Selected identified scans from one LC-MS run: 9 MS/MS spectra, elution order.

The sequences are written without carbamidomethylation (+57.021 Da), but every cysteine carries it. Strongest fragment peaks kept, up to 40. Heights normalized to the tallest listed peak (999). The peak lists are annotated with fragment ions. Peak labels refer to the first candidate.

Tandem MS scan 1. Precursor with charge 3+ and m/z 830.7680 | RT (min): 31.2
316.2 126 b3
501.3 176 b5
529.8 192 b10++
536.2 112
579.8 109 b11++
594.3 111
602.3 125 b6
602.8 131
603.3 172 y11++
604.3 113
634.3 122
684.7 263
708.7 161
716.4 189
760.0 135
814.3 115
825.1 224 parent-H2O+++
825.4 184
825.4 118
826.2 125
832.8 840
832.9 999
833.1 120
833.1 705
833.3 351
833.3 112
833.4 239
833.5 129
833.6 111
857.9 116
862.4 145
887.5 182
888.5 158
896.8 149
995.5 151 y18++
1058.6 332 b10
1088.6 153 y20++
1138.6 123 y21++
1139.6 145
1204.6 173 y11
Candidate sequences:
#1 TLTGKTITLEVESNDTIDNVKAK [90%]
Chemical formula: C106H184N28O40
Measured neutral mass: 2489.282 Da
Residues whose order the peaks leave open: T1-L2, G4-K5, I7-E10, S13-K23

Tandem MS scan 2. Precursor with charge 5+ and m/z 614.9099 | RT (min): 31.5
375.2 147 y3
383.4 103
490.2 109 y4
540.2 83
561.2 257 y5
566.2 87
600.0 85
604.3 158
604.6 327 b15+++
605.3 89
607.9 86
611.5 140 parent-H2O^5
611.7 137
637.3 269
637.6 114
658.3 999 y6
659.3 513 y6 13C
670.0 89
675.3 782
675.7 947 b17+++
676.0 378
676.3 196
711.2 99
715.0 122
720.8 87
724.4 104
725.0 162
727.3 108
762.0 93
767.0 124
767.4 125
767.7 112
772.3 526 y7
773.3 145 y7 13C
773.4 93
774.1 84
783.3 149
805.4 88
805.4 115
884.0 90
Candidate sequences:
#1 VCRDIVTRRSLGYAYVNFQNPADAER [90%]
Chemical formula: C132H208N42O41S
Measured neutral mass: 3069.513 Da
Residues whose order the peaks leave open: V1-Y15, V16-N17, F18-Q19, A24-R26

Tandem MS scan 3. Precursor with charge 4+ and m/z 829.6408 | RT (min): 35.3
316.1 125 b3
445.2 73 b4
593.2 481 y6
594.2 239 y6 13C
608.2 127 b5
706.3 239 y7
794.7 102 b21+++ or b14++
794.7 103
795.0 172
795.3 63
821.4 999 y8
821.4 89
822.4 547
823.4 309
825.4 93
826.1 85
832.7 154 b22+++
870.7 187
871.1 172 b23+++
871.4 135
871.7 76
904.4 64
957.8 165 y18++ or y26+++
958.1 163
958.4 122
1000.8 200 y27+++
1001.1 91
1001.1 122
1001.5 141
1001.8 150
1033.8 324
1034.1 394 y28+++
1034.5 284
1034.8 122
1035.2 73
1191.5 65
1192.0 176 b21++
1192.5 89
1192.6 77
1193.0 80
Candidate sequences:
#1 SEVEYYAMLSKTSVHHYAGNNIDLGTACGK [90%]
Chemical formula: C143H219N39O48S2
Measured neutral mass: 3314.534 Da
Residues whose order the peaks leave open: S1-E2, Y6-N21, G25-K30

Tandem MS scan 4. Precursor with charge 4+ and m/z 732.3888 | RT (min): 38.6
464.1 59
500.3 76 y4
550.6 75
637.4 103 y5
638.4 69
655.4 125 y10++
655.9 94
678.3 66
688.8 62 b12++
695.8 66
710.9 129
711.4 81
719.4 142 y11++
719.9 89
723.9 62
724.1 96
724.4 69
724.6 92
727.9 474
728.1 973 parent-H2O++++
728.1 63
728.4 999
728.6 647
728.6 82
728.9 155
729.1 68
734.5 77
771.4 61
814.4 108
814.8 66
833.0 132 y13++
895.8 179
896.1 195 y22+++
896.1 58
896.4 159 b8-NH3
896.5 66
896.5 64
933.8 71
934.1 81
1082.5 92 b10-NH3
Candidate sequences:
#1 QLEDGRTLADYNIQK[+114.0429]ESTLHLVLR [90%]
Chemical formula: C126H208N38O42
Measured neutral mass: 2925.526 Da
Residues whose order the peaks leave open: Q1-L2, E3-Y11, K15-L19, L21-R24

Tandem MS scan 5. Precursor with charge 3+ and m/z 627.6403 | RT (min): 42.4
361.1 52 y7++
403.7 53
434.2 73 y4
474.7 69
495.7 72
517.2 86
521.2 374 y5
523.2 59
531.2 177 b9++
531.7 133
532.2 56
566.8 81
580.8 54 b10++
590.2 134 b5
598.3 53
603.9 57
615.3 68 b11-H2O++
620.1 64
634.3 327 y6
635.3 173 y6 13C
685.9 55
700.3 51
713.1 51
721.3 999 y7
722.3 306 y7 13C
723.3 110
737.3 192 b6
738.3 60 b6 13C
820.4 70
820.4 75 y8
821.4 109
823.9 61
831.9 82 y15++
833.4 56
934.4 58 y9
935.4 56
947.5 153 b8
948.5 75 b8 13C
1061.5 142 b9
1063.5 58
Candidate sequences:
#1 FAYAHFPINVSISDDGK [99%]
Chemical formula: C87H125N21O26
Measured neutral mass: 1879.899 Da
Residues whose order the peaks leave open: F1-A2, Y3-H5, P7-I8, D14-K17

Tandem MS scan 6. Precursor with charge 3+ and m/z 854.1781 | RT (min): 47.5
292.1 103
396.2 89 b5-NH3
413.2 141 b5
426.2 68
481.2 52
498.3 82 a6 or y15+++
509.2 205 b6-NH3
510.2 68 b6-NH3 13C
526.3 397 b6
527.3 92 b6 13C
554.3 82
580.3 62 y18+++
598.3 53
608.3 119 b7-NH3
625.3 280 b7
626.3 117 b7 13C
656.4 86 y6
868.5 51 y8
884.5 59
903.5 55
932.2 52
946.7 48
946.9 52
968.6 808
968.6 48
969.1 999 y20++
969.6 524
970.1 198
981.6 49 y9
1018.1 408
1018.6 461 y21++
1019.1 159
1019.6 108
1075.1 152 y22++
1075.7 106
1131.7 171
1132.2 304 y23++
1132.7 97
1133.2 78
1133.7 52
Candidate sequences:
#1 AGAVNIVPTSTGAAKAVALVLPNLKGK [90%]
Chemical formula: C115H202N32O33
Measured neutral mass: 2559.512 Da
Residues whose order the peaks leave open: A1-V4, P8-T9, S10-A18, V20-L21, P22-K27

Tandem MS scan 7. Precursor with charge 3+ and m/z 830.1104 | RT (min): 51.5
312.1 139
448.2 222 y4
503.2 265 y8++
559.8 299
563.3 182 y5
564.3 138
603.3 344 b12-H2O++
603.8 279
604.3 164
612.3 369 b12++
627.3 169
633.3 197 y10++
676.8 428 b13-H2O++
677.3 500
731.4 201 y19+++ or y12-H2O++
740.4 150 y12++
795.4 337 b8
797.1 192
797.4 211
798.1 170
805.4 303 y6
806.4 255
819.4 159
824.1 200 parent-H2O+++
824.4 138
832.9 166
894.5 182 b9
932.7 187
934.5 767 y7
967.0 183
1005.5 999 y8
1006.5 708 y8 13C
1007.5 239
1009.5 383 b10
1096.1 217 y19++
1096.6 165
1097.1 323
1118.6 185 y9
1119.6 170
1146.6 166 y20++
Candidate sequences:
#1 VPTPDVSVVDLTFLAEK[+114.0429]DTSIK [98%]
Chemical formula: C111H182N26O38
Measured neutral mass: 2487.309 Da
Residues whose order the peaks leave open: V1-P2, P4-V8, L11-T12, T19-K22

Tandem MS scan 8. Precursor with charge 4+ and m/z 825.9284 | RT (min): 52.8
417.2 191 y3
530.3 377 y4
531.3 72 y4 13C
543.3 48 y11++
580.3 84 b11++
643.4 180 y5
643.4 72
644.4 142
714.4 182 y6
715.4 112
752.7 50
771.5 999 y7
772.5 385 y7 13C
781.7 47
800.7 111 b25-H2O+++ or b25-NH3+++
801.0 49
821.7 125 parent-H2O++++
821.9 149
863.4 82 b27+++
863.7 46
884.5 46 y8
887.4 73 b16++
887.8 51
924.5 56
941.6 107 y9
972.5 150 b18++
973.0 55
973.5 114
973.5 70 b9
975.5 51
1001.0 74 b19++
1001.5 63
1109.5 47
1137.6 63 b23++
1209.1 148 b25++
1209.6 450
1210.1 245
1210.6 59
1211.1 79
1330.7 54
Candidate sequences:
#1 KLADNCTGLQGFLAFHAVGGGTGSGLGALLLER [90%]
Chemical formula: C145H234N42O44S
Measured neutral mass: 3299.684 Da
Residues whose order the peaks leave open: K1-L9, Q10-G11, F12-H16, A17-V18, G20-T22, L31-R33

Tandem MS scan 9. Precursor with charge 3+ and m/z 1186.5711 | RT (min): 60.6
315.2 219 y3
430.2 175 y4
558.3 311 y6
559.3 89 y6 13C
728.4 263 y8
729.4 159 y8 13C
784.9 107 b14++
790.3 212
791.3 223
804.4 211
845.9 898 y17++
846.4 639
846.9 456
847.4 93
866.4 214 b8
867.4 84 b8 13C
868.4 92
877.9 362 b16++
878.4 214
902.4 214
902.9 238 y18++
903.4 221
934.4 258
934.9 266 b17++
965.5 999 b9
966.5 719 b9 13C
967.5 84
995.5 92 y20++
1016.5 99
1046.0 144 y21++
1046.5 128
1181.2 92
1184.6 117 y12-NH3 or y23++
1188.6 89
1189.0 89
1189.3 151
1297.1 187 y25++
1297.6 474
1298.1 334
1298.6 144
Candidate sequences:
#1 WLGGFTGFVPEYLTGELPGDYGWDTAGLGADPAK [90%]
Chemical formula: C167H233N37O50
Measured neutral mass: 3556.691 Da
Residues whose order the peaks leave open: W1-F8, P10-L13, G15-E16, P18-A26, G27-L28, G29-A30, P32-K34

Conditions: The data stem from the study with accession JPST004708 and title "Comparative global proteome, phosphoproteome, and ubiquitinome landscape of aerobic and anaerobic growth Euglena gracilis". Biological source: Euglena gracilis. Recorded for this sample: strain: NIES-48; material: cells; treatment: aerobic; medium: nitrogen-free modified Cramer-Myers medium pH 3.5; extract: K-epsilon-GG ubiquitin remnant peptide enrichment; method: timsTOF HT, 60 min gradient, DDA. Digest: trypsin. Fragment tolerance: 0.5 m/z.